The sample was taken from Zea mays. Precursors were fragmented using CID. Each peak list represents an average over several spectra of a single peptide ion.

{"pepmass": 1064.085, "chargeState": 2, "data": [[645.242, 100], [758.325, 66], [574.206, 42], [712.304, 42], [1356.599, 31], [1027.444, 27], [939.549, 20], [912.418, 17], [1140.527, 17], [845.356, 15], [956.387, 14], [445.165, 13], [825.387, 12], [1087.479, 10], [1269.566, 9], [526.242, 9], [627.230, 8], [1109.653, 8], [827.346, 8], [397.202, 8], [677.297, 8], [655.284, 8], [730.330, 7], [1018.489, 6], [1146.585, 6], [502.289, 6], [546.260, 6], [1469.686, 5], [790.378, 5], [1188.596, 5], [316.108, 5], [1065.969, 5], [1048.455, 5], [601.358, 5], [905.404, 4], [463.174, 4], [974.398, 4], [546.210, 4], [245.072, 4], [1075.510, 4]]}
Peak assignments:
502.29 → y4
601.36 → y5
939.55 → y8
1109.65 → y10
546.26 → b6
677.30 → b7
790.38 → b8
905.40 → b9
1018.49 → b10
1075.51 → b11
1188.60 → b12
Peptide call: GAFAAQMIDLGLPQIVQNLK (highly likely, 90%)
Modifications: none | Calculated mass: 2126.1558 Da | Backbone bonds with an ion: 9 of 19 | Order taken from the database: G1-Q6, P13-I15, Q17-K20